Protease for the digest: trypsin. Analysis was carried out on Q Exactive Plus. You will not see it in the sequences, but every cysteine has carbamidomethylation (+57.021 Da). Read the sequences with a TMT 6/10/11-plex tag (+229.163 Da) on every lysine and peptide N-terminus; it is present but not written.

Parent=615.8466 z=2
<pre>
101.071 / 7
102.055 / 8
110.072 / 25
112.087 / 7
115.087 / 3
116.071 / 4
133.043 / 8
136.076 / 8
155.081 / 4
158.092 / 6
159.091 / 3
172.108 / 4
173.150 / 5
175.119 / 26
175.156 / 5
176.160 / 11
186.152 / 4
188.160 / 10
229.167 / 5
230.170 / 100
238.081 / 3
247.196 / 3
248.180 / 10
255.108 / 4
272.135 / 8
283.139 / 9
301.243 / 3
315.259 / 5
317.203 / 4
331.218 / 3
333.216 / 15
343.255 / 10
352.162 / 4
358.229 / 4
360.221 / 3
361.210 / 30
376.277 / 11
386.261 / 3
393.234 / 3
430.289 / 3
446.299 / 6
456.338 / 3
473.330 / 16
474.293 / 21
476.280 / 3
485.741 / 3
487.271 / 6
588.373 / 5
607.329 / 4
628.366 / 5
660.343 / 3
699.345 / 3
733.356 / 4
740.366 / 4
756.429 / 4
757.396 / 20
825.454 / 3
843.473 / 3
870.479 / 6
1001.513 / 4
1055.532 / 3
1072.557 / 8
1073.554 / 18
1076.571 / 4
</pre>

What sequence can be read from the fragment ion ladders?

The neutral mass calculated from the precursor m/z 615.8466 and charge 2+ is 1229.679 Da.

The y-ion series, read from the C-terminus, with a start of 19.018 (water plus a proton):
y1 175.119: +156.101 = R
y(n) 660.343: +485.224 = a gap, not read here
y(n) 757.396: +97.053 = P
y(n) 870.479: +113.083 = L/I
Between the last y ion and the whole peptide (MH+): 360.21 = M with the terminal +229.16

b-ion series, N-terminus onward, starting at 1.007 (a proton):
b1 361.210: +360.203 = M with the terminal +229.16
b2 474.293: +113.083 = L/I
b4 628.366: +154.073 = possibly G + P (order not shown)
b5 756.429: +128.063 = Q

Given the precursor mass, the b ion at 628.366 and the y ion at 660.343 break bonds that are 57.02 apart: G
Given the precursor mass, the b ion at 756.429 and the y ion at 175.119 break bonds that are 300.15 apart: a gap, not read here

Reading, N- to C-terminus: MLPGQ[gap 300.15]R (unresolved stretches are given as masses). Read L as L or I.

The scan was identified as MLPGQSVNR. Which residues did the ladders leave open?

- SVN: calculated 300.143, observed 300.15
The whole peptide comes to 1229.675 Da, against 1229.679 measured.

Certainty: 99%
Ions assigned:
* 230.170 = cleaved tag
* 361.210 = b1
* 175.119 = y1
* 474.293 = b2
* 757.396 = y7
* 333.216 = a1
* 283.139 = internal-PGQ
* 272.135 = y2-NH3
* 112.087 = immonium R-NH3
* 101.071 = immonium Q
* 870.479 = y8
* 446.299 = a2
* 158.092 = y1-NH3
* 628.366 = b4
* 740.366 = y7-NH3
* 756.429 = b5
* 607.329 = parent-NH3 2+
* 660.343 = y6
* 825.454 = b6-H2O